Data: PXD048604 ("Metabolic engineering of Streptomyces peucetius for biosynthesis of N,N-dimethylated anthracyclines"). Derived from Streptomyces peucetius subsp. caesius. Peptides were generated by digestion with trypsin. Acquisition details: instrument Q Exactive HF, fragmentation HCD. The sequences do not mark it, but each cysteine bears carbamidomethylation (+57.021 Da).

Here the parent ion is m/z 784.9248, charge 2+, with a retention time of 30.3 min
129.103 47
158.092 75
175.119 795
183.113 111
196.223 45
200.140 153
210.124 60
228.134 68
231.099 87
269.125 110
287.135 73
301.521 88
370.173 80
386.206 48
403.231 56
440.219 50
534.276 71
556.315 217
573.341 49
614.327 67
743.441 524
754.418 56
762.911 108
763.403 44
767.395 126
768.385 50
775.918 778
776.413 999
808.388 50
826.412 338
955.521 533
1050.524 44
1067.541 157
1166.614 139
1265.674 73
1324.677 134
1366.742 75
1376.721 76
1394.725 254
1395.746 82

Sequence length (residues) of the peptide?
A total of 14 residues.

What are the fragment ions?
175.119 = y1, 403.231 = y3, 573.341 = y5, 743.441 = y7, 955.521 = y9, 556.315 = y10(2+), 228.134 = b2, 614.327 = b5, 826.412 = b7, 1067.541 = b10, 534.276 = b10(2+), 1166.614 = b11, 1265.674 = b12, 1394.725 = b13, 158.092 = y1-NH3, 287.135 = y2-NH3, 386.206 = y3-NH3, 1324.677 = y12-NH3, 210.124 = b2-H2O, 440.219 = b4-H2O, 808.388 = b7-H2O, 1050.524 = b10-NH3, 1376.721 = b13-H2O, 200.140 = a2, 775.918 = precursor-H2O(2+), 776.413 = precursor-NH3(2+), 231.099 = int(TE)

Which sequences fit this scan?
QVTERPDAVAVVER - 0.99

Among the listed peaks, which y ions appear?
y1, y3, y5, y7, y9 and y10.

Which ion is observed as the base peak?
Assignment for m/z 776.413: precursor-NH3(2+), i.e. the whole peptide after loss of ammonia.